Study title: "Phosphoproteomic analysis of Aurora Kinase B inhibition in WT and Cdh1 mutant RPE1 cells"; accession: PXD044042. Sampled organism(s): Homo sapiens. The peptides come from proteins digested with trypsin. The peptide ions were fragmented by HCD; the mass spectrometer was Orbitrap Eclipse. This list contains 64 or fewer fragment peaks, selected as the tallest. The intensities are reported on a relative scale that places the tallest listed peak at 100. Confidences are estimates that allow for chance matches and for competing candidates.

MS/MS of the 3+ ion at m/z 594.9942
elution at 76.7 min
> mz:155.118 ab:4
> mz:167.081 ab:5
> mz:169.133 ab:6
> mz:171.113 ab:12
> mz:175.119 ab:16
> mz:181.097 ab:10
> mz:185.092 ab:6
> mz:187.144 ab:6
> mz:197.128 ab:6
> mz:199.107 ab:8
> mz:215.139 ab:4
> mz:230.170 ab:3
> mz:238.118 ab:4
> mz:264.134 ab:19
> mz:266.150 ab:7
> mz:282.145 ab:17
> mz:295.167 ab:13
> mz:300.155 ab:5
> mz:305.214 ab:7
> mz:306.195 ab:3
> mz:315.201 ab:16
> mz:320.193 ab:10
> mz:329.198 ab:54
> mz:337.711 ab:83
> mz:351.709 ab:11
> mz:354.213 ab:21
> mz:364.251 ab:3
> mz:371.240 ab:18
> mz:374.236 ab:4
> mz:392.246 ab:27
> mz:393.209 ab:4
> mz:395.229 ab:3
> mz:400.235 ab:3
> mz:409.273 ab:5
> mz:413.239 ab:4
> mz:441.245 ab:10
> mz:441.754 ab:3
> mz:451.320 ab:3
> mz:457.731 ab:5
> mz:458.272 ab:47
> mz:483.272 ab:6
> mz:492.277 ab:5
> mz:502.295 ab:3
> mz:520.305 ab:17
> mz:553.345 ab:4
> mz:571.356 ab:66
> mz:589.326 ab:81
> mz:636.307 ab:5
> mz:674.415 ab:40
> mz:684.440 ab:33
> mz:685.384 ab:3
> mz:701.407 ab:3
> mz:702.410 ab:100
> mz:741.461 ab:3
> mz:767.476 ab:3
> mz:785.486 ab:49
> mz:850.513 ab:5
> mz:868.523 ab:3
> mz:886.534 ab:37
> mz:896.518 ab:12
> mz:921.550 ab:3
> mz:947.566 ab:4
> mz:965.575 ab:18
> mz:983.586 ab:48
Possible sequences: {"(+304.21)-SQS(+79.97)LPTTLLSPVR": 0.99}
Precursor error: -0.3 ppm
Intensity explained: 59%
Cleavages seen: 10 of 12
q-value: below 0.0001
From protein: Protein ITPRID2 (ITPRID2, P28290)
Residues: 737-749
Neutral mass: 1781.961 Da
Residues the ladder does not order: S3-L4, P11-V12
Peak identities: 175.119 y1, 371.240 y3, 458.272 y4, 571.356 y5, 684.440 y6, 785.486 y7, 886.534 y8, 983.586 y9, 392.246 b1, 520.305 b2, 354.213 y3-NH3, 441.245 y4-NH3, 553.345 y5-H2O, 767.476 y7-H2O, 868.523 y8-H2O, 965.575 y9-H2O, 502.295 b2-H2O, 702.410 b4-H3PO4, 364.251 a1, 167.081 int SP-H2O, 169.133 int PV-CO, 171.113 int PT-CO, 181.097 int PT-H2O, 185.092 int SP, 187.144 int TL-CO, 197.128 int PV, 199.107 int PT, 215.139 int TL, 282.145 int PTT-H2O, 300.155 int PTT, 413.239 int LPTT, 305.214 whole tag